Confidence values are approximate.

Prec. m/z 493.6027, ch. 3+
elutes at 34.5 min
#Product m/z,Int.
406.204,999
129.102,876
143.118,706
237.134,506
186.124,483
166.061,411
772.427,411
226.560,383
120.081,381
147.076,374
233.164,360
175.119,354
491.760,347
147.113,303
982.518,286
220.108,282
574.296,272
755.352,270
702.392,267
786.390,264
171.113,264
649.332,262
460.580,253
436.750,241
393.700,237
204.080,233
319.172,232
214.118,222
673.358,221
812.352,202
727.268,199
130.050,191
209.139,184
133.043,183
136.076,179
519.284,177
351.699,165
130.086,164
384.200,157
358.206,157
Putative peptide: VHFIPVHC(+57.02)TQLK [99%]
Molecular formula: C68H107N19O16S | Calculated monoisotopic mass: 1477.7864 Da | Intensity explained: 35% | Bonds covered: 7 of 11 | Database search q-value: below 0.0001 | From protein: Cytosine deaminase-like metal-dependent hydrolase (Ferpe_0759, H9UBI4) | Protein's organism: Fervidobacterium pennivorans | Precursor neutral mass: 1477.786 Da | Order taken from the database: P5-V6, C8-L11
Fragment annotation:
* 120.08 = immonium F
* 129.10 = y1-H2O+
* 130.09 = y1-NH3+
* 133.04 = immonium C(cam)
* 147.11 = y1+
* 209.14 = a2+
* 237.13 = b2+
* 384.20 = b3+
* 393.70 = y6++
* 460.58 = y11+++
* 491.76 = y8++
* 649.33 = y5+
* 786.39 = y6+
* 982.52 = y8+

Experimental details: The material is from Fervidobacterium pennivorans DSM 9078. Sample details: strain: DSM 9078; genome: CP003260. Peptides were generated by digestion with trypsin. Spectrometer: Orbitrap Exploris 480.